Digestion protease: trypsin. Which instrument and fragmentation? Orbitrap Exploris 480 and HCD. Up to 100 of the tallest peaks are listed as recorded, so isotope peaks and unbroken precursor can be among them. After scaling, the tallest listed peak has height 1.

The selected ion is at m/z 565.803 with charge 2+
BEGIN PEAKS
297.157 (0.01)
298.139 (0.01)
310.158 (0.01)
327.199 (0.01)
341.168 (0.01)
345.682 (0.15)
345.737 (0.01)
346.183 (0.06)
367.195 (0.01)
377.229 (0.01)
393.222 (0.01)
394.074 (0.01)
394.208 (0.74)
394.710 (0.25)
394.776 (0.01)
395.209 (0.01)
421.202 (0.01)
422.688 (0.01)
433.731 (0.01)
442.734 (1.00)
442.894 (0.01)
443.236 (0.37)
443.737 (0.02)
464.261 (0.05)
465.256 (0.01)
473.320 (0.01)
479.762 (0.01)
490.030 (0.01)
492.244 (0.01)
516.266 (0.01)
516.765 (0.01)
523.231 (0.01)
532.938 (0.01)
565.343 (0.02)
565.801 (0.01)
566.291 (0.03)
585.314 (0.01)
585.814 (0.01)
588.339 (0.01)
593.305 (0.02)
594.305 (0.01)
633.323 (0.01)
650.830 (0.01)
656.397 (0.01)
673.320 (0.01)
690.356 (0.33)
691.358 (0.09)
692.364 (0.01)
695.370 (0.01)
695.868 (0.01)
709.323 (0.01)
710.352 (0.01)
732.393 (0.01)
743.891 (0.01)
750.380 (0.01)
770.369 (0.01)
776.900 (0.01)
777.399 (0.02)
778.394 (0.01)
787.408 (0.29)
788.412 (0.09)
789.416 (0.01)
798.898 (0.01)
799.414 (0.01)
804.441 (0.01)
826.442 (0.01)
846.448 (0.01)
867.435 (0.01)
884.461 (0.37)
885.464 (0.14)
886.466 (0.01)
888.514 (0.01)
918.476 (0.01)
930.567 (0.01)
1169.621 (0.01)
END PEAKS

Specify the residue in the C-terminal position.
Arginine [R].

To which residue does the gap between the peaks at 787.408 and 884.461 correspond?
The gap amounts to 97.053; the matching residue is proline (P) at residue mass 97.053.

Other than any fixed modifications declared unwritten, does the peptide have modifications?
No, none to report.

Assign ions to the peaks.
* 442.734 = y8++
* 394.208 = y7++
* 884.461 = y8
* 443.236 = y8++ isotope
* 690.356 = y6
* 787.408 = y7
* 394.710 = y7++ isotope
* 345.682 = y6++
* 885.464 = y8 isotope
* 788.412 = y7 isotope
* 691.358 = y6 isotope
* 346.183 = y6++ isotope
* 464.261 = y4
* 593.305 = y5
* 443.737 = y8++ 2nd isotope
* 395.209 = y7++ 2nd isotope
* 867.435 = b8-H2O
* 565.801 = precursor++
* 594.305 = y5 isotope
* 516.266 = y9++
* 692.364 = y6 2nd isotope
* 297.157 = y5++
* 789.416 = y7 2nd isotope
* 886.466 = y8 2nd isotope
* 393.222 = y3
* 298.139 = internal-PEA
* 433.731 = y8-H2O++
* 516.765 = y9++ isotope
* 492.244 = internal-PPPEA

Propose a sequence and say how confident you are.
VFPPPEAFAR
Assignment confidence: 0.99

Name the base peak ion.
For m/z 442.734, the assignment is y8++: the last 8 residues (PPPEAFAR), charge 2+.

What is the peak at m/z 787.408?
For m/z 787.408, the assignment is y7: the last 7 residues (PPEAFAR), charge 1+.

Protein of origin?
Acetyl-coenzyme A synthetase (acsA, A0AAE6FYK7), residues 24 to 33; it is shared, with other genes numbering 1.

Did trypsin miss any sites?
Zero missed sites.